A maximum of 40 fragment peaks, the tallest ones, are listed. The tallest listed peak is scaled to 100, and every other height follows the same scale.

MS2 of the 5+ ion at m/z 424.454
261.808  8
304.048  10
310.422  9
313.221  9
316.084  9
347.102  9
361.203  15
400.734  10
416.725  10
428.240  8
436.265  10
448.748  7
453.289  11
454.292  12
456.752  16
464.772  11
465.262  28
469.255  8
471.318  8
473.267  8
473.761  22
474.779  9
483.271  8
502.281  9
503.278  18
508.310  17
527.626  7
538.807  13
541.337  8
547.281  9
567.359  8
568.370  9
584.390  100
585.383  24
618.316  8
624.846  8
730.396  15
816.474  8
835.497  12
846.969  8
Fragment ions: 584.39 (y5) | 835.50 (y7 +NH) | 846.97 (y14++) | 313.22 (b3 +KAL) | 541.34 (b5 +LD) | 465.26 (b8++ +MRT) | 567.36 (y5-NH3) | 473.76 (y8-NH3++) | 456.75 (b8-NH3++) | 502.28 (int. MRTL)
Top hit: KALLDMRTLLQNHPRAKL [probable, 90%]
Mods: none
Theoretical neutral mass: 2117.2255 Da
Explained intensity: 41%
Backbone bonds with an ion: 6 of 17
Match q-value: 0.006
Measured neutral mass: 2117.234 Da

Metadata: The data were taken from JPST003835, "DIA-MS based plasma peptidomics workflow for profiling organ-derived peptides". The sample was sourced from Mus musculus. Recorded for this sample: material: kidney; extract: endogenous peptide extract. The peptides were measured without protease digestion. Acquisition was done on timsTOF HT.